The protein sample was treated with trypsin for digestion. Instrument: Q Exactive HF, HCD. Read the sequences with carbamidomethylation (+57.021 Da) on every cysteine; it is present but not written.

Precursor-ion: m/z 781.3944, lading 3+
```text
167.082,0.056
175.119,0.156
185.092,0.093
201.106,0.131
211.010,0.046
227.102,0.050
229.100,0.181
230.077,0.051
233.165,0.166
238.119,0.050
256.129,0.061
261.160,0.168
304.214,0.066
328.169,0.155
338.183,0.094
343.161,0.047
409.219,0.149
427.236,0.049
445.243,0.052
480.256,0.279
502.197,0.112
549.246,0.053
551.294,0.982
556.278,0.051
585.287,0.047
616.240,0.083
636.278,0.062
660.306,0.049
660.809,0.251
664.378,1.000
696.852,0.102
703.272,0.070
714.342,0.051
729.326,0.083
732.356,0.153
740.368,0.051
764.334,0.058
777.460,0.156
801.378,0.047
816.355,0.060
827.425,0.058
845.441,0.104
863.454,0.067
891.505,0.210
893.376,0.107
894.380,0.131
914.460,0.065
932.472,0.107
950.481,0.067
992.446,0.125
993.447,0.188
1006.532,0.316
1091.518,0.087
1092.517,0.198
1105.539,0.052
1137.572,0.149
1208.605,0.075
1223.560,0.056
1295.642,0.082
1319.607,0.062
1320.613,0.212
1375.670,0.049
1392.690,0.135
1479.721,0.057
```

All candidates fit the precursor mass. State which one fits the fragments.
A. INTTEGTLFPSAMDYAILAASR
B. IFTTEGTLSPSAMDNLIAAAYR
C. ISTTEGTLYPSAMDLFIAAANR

The answer is B. Matched b and y ions: 1 for A, 19 for B and 1 for C.

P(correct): 99%
Assigned peaks: 175.119 = y1 | 338.183 = y2 | 409.219 = y3 | 480.256 = y4 | 551.294 = y5 | 664.378 = y6 | 777.460 = y7 | 891.505 = y8 | 1006.532 = y9 | 1137.572 = y10 | 1208.605 = y11 | 1295.642 = y12 | 1392.690 = y13 | 696.852 = y13^2 | 1479.721 = y14 | 740.368 = y14^2 | 261.160 = b2 | 863.454 = b8 | 950.481 = b9 | 1375.670 = y13-NH3 | 445.243 = b4-H2O | 732.356 = b7-H2O | 845.441 = b8-H2O | 932.472 = b9-H2O | 233.165 = a2 | 167.082 = int SP-H2O | 185.092 = int SP | 230.077 = int DN | 238.119 = int PSA-H2O | 256.129 = int PSA | 343.161 = int DNL | 502.197 = int PSAMD | 616.240 = int PSAMDN